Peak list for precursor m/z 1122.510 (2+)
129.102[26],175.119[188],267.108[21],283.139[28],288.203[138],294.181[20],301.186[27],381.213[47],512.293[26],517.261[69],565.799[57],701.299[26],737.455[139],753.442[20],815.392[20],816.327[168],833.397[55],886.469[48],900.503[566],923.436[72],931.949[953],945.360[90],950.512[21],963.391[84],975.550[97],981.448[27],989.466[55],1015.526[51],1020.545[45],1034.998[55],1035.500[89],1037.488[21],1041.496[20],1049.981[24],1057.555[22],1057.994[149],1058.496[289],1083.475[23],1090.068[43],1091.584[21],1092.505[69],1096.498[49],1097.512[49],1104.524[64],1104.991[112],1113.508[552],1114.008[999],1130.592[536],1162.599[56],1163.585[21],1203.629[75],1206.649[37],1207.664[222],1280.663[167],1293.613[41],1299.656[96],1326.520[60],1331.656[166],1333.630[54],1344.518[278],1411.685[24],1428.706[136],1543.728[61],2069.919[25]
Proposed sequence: EHDYRDEHFDFIQSHIR
Posterior probability: 0.99
Mods: none; Formula: C99H138N30O31; Calculated monoisotopic mass: 2243.0144 Da; Matched intensity: 65%; Bonds covered: 13 of 16; Source protein: Cytoplasmic dynein 1 light intermediate chain 1 (DYNC1LI1, Q9Y6G9); Residues: 256-272; Measured neutral mass: 2243.005 Da; Order taken from the database: Y4-R5, I12-Q13, S14-H15
Fragment matches:
y1 175.119
y2 288.203
y4 512.293
y6 753.442
y7 900.503
y8 1015.526
y9 1162.599
y10 1299.656
y11 1428.706
y12 1543.728
y14 2+ 931.949
y15 2+ 989.466
y16 2+ 1057.994
b2 267.108
b5 701.299
b6 816.327
b7 945.360
b10 1344.518
b16 2069.919
y11-NH3 1411.685
y14-NH3 2+ 923.436
b10-H2O 1326.520
precursor-H2O 2+ 1113.508
precursor-NH3 2+ 1114.008
y16 2+ M+1 1058.496

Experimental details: Taxonomy: Homo sapiens. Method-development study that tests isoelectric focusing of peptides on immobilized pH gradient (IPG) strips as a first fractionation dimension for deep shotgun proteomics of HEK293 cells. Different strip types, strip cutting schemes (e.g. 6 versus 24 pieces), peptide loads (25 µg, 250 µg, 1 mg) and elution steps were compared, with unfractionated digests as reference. Sample conditions: run type: fraction series; strain: HEK293; material: cells; dose: 250 µg peptide; fraction: 04. Digestion of the proteins employed trypsin. Fragmentation technique: HCD.